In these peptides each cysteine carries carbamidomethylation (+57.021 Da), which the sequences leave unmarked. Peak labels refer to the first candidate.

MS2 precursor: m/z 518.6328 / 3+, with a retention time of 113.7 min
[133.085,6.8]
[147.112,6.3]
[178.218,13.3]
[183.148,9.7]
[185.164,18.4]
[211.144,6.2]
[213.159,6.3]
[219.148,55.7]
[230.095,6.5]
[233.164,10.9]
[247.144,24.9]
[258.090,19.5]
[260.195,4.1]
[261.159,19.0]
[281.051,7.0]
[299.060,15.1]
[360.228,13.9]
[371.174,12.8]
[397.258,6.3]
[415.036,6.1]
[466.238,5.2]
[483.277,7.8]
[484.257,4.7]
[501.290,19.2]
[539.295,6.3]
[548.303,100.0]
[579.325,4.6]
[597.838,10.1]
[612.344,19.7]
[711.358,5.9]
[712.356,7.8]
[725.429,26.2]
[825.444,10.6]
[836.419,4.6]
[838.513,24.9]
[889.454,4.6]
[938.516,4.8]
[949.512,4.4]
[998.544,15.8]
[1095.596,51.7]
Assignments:
- 548.303: y9++
- 219.148: a2
- 1095.596: y9
- 725.429: y6
- 247.144: b2
- 838.513: y7
- 612.344: y5
- 258.090: int PC
- 261.159: int FL
- 185.164: int LV-CO
- 998.544: y8
- 360.228: b3
- 371.174: int PCL
- 233.164: int FL-CO
- 597.838: y10++
- 230.095: int PC-CO
- 147.112: y1
- 397.258: y3
- 213.159: int LV
- 539.295: y9-H2O++
- 466.238: int LSQH
- 484.257: int PCLL
- 260.195: y2
Candidate: VFLVPCLLSQHLK, probability 0.99
Modified residues: only the fixed ones; Molecular formula: C73H120N18O17S; Theoretical neutral mass: 1552.8800 Da; Precursor error: -2.2 ppm; Bonds covered: 10 of 12; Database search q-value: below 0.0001; Measured neutral mass: 1552.877 Da

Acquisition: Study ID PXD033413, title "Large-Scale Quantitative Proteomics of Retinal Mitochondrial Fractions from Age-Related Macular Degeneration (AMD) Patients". Derived from Homo sapiens. Experimental condition: material: retinal pigment epithelium, organelle-enriched fraction; clinical group: early AMD (Minnesota Grading System stage 2). Protein cleavage by trypsin. The peptides were measured on Orbitrap Fusion Lumos.